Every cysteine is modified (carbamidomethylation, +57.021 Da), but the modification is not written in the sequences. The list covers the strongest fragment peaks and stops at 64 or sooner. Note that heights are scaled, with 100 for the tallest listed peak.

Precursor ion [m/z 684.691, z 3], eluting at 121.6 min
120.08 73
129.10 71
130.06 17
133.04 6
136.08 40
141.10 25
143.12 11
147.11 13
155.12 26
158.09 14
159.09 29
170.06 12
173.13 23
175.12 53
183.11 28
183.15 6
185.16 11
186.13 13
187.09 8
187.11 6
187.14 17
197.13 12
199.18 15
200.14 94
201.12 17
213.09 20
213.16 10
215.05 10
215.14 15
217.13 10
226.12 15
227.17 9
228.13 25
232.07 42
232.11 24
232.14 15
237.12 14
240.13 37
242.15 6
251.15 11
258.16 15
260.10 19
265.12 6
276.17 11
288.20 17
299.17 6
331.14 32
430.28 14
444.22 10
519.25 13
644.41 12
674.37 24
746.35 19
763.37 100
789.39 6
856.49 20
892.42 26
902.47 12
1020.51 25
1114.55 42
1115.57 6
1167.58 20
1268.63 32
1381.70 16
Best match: NIACVILTFKEPFGTEGR [near certain, 99%]
Modified residues: only the fixed ones
Theoretical neutral mass: 2051.0510 Da
Explained intensity: 41%
Taxon: Homo sapiens
Observed mass: 2051.051 Da
Order not fixed by the main ion series: N1-I2, C4-I6, P12-F13, G14-E16
Ions assigned: 175.12 (y1); 232.14 (y2); 519.25 (y5); 763.37 (y7); 892.42 (y8); 1020.51 (y9); 1167.58 (y10); 1268.63 (y11); 1381.70 (y12); 228.13 (b2); 299.17 (b3); 158.09 (y1-NH3); 444.22 (y4-H2O); 746.35 (y7-NH3); 200.14 (a2); 331.14 (internal-ACV); 120.08 (immonium F); 133.04 (immonium C(cam))

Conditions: The specimen is from Homo sapiens. Sample conditions: strain: primary fibroblasts; material: cell pellet; genotype: wild type; time: 0 days of labeling; growth state: confluent quiescent. Note that fragmentation was by HCD.